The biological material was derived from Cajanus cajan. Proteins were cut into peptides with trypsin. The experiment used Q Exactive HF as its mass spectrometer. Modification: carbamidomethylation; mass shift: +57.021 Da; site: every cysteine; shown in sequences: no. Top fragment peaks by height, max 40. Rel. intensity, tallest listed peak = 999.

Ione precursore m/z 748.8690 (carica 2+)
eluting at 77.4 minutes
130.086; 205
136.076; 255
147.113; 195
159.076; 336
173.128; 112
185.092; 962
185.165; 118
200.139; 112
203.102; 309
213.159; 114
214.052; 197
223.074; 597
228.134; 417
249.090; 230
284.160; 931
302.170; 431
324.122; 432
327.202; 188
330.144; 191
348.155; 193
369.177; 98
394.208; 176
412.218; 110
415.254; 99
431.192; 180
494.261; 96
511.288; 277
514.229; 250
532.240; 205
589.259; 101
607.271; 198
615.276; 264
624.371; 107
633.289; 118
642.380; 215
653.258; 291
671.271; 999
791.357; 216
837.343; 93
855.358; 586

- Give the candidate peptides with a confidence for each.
  TTVINLPSPSYTM(+15.99)G [high]

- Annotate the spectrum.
  136.076 Imm-Y, 159.076 y2-CH4SO, 185.092 b2-H2O, 185.165 int(VI-CO), 200.139 int(IN-CO), 203.102 b2, 213.159 int(VI), 223.074 y2, 228.134 int(IN), 249.090 int(TM(+15.99)), 284.160 b3-H2O, 302.170 b3, 324.122 y3, 327.202 int(VIN), 330.144 int(PSY-H2O), 348.155 int(PSY), 369.177 int(PSPS), 412.218 int(NLPS), 415.254 b4, 511.288 b5-H2O, 532.240 int(PSPSY), 607.271 y6-CH4SO, 624.371 b6-H2O, 633.289 int(PSPSYT), 642.380 b6, 653.258 y6-H2O, 671.271 y6, 791.357 y8-CH4SO, 837.343 y8-H2O, 855.358 y8

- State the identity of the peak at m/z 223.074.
  The ion y2 accounts for m/z 223.074: the last 2 residues (MG), charge 1+.